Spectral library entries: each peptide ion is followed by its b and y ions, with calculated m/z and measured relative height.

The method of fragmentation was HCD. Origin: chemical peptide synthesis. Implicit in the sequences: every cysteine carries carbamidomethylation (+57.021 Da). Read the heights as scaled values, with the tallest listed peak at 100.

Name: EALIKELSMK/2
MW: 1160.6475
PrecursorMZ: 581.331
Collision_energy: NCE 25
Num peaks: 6
201.0870 33 b2
314.1711 67 b3
481.2912 67 y8++
516.8098 67 y9++
735.4069 100 y6
848.4910 67 y7

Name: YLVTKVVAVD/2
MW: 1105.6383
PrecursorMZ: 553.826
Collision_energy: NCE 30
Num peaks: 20
134.0448 23 y1
233.1132 29 y2
277.1547 100 b2
304.1503 5 y3
376.2231 9 b3
402.2549 2 b7++
403.2187 3 y4
415.7527 1 y8++
437.7735 6 b8++
477.2708 6 b4
502.2871 3 y5
605.3657 5 b5
630.3821 11 y6
704.4341 15 b6
731.4298 36 y7
803.5026 17 b7
830.4982 68 y8
874.5397 65 b8
943.5823 8 y9
973.6081 5 b9

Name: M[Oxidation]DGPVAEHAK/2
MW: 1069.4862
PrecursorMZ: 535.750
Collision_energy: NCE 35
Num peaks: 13
147.1128 54 y1
218.1499 52 y2
263.0696 100 b2
320.0911 19 b3
355.2088 55 y3
376.2085 35 y7++
404.7192 17 y8++
484.2514 18 y4
555.2885 90 y5
654.3569 14 y6
751.4097 92 y7
808.4312 96 y8
923.4581 16 y9

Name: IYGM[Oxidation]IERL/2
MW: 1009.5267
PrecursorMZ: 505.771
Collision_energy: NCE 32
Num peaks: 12
132.1019 6 y1
277.1547 9 b2
288.2030 8 y2
334.1761 6 b3
339.1862 2 y5++
417.2456 16 y3
449.2286 8 y7++
481.2115 2 b4
530.3297 18 y4
677.3651 9 y5
734.3865 100 y6
897.4499 52 y7

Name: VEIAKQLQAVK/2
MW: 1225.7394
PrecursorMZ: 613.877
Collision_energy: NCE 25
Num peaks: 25
147.1128 27 y1
229.1183 55 b2
246.1812 12 y2
317.2183 13 y3
342.2024 24 b3
407.7609 4 y7++
413.2395 15 b4
443.2794 11 y8++
445.2769 9 y4
455.7715 6 b8++
491.2900 19 b9++
499.8215 100 y9++
540.8242 5 b10++
541.3344 6 b5
558.3610 11 y5
564.3428 37 y10++
669.3930 10 b6
686.4196 28 y6
782.4771 7 b7
814.5145 28 y7
885.5516 37 y8
910.5356 7 b8
981.5728 15 b9
998.6357 22 y9
1080.6411 18 b10

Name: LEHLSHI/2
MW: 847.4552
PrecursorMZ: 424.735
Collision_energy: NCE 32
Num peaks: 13
132.1019 27 y1
243.1339 22 b2
269.1608 48 y2
303.6715 100 y5++
356.1928 57 y3
359.1876 41 b6++
368.1928 24 y6++
380.1928 48 b3
469.2769 38 y4
580.3090 17 b5
606.3358 57 y5
717.3679 23 b6
735.3784 15 y6

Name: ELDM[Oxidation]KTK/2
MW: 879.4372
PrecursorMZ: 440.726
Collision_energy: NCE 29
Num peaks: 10
147.1128 40 y1
243.1339 10 b2
248.1605 22 y2
262.1490 38 y4++
319.6625 57 y5++
376.2046 21 y6++
376.2554 25 y3
523.2908 37 y4
638.3178 100 y5
734.3389 3 b6

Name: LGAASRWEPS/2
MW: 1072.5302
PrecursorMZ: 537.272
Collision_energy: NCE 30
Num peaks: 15
106.0499 5 y1
171.1128 18 b2
203.1026 100 y2
242.1499 10 b3
313.1870 2 b4
436.2247 2 b8++
484.7511 2 b9++
556.3202 3 b6
674.3256 2 y5
742.3995 3 b7
761.3577 10 y6
832.3948 12 y7
871.4421 49 b8
903.4319 12 y8
960.4534 24 y9

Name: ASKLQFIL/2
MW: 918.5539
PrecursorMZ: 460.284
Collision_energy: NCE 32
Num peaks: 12
132.1019 71 y1
159.0764 7 b2
245.1860 22 y2
264.6606 7 b5++
287.1714 8 b3
338.1949 5 b6++
400.2554 15 b4
528.3140 49 b5
675.3824 100 b6
761.4920 6 y6
788.4665 11 b7
848.5240 3 y7

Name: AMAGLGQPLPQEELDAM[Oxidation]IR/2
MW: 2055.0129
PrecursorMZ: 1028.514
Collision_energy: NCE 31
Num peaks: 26
175.1190 8 y1
203.0849 12 b2
274.1220 4 b3
288.2030 5 y2
331.1435 21 b4
435.2384 4 y3
444.2275 19 b5
501.2490 8 b6
506.2755 24 y4
609.2952 36 y10++
621.3025 8 y5
629.3076 16 b7
665.8372 1 y11++
714.3636 7 y12++
726.3604 5 b8
734.3865 8 y6
778.3929 2 y13++
839.4444 5 b9
863.4291 9 y7
992.4717 11 y8
1120.5303 3 y9
1217.5830 83 y10
1330.6671 6 y11
1427.7198 100 y12
1555.7784 2 y13
1612.7999 13 y14

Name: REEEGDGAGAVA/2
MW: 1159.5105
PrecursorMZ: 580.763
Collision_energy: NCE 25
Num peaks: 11
189.1234 17 y2
422.6752 7 b8++
451.1859 25 b9++
486.7045 36 b10++
536.2387 8 b11++
716.2845 2 b6
773.3060 2 b7
844.3431 7 b8
901.3646 27 b9
972.4017 100 b10
1071.4701 1 b11

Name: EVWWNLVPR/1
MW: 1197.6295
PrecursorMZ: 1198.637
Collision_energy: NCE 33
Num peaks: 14
175.1190 16 y1
229.1183 9 b2
272.1717 100 y2
371.2401 21 y3
415.1976 73 b3
484.3242 29 y4
598.3671 19 y5
601.2769 33 b4
715.3198 58 b5
784.4464 17 y6
828.4039 90 b6
927.4723 21 b7
970.5258 17 y7
1069.5941 61 y8

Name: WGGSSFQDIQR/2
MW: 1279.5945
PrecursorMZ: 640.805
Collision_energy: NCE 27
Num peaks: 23
175.1190 25 y1
244.1080 32 b2
301.1295 20 b3
303.1775 34 y2
388.1616 10 b4
403.7114 3 y6++
416.2616 33 y3
475.1936 3 b5
490.7434 2 y8++
519.2542 4 y9++
531.2885 55 y4
547.7649 4 y10++
622.2620 4 b6
659.3471 76 y5
750.3206 3 b7
806.4155 66 y6
865.3475 4 b8
893.4476 56 y7
978.4316 2 b9
980.4796 28 y8
1037.5011 63 y9
1094.5225 100 y10
1106.4901 2 b10